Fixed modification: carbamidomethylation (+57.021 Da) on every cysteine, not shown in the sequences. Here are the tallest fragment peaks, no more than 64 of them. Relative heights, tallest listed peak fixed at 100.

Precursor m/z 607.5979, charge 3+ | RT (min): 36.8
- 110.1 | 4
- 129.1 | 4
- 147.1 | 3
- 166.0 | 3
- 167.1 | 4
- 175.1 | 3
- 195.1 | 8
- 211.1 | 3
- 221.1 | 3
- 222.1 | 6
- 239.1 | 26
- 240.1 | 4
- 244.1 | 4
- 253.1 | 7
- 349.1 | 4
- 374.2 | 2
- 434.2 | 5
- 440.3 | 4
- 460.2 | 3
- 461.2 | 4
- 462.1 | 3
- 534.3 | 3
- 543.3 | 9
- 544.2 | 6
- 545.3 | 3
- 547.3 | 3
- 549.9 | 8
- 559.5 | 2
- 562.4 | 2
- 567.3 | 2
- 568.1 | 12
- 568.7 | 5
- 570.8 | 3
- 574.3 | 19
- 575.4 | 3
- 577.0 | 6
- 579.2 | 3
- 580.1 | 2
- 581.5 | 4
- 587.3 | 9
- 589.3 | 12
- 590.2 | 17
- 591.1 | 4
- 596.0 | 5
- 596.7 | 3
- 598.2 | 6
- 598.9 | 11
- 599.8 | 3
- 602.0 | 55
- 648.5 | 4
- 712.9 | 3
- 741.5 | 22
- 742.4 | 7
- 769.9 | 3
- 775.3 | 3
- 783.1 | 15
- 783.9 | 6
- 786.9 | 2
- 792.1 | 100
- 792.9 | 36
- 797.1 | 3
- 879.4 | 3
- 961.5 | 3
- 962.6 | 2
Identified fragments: 110.1 (Imm-H), 175.1 (y1), 211.1 (a2), 221.1 (b2-H2O), 239.1 (b2), 374.2 (y3-H2O), 440.3 (y7++), 549.9 (b14+++), 568.1 (y14-H2O+++), 574.3 (y14+++), 602.0 (p-H2O+++), 648.5 (y10++), 712.9 (y11++), 741.5 (y12++), 783.1 (y13-H2O++), 792.1 (y13++), 879.4 (y7)
Suggested sequence: THTGERPYPCTECGR, high, 99%
PTMs: only the fixed ones
Elemental formula: C73H113N25O26S2
Calculated monoisotopic mass: 1819.7730 Da
Matched intensity: 53%
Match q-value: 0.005
Organism: Mus musculus
Order taken from the database: R6-Y8, P9-G14

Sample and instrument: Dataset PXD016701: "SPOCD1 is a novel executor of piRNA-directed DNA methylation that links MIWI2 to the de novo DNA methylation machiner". The origin of the sample is Mus musculus. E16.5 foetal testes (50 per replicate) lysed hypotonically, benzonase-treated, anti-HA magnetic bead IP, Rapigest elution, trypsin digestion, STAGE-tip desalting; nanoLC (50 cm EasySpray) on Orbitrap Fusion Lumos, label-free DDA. Experimental condition: material: foetal testis; time: embryonic day 16.5; genotype: Spocd1 HA-tagged (Spocd1HA/+); treatment: benzonase; extract: anti-HA immunoprecipitation. Digestion of the proteins employed trypsin. Peptides were fragmented with HCD and the spectra were recorded on Orbitrap Fusion Lumos. Fragment tolerance: 0.5 m/z.